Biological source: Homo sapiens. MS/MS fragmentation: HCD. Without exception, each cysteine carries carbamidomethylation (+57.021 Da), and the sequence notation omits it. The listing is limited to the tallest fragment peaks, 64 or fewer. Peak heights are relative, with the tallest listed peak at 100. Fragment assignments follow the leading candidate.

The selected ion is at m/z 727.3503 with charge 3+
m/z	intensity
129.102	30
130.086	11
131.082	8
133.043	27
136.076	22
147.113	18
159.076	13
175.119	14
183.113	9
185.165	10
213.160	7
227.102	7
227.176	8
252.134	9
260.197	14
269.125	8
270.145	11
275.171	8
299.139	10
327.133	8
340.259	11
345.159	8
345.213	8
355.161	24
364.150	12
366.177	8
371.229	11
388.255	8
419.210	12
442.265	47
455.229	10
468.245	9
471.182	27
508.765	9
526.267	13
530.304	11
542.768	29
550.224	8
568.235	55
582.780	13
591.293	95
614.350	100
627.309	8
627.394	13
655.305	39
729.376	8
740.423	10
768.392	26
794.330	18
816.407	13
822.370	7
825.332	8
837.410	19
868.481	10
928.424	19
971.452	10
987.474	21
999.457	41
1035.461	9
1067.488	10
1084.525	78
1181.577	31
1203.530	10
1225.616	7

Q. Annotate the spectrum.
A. y1 at 147.113, y2 at 260.197, y3 at 388.255, y5 at 614.350, y6 at 729.376, y7 at 816.407, y9 at 987.474, y10 at 1084.525, y10 2+ at 542.768, y11 at 1181.577, y11 2+ at 591.293, b3 at 455.229, b4 at 526.267, b5 at 655.305, b6 at 768.392, b7 at 928.424, b8 at 999.457, y1-H2O at 129.102, y1-NH3 at 130.086, y3-NH3 at 371.229, y11-NH3 2+ at 582.780, a5 at 627.309, internal PE at 227.102, internal PPG at 252.134, internal PGN at 269.125, internal YY-CO at 299.139, internal YY at 327.133, internal LCA at 345.159, internal PEQ at 355.161, internal YAE at 364.150, internal PPGN at 366.177, internal PEQL at 468.245, internal PGNSD at 471.182, internal PPGNSD at 568.235, Imm-C(cam) at 133.043, Imm-Y at 136.076

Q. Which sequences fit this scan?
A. KYYAELCAPPGNSDPEQLK (prob. 0.99)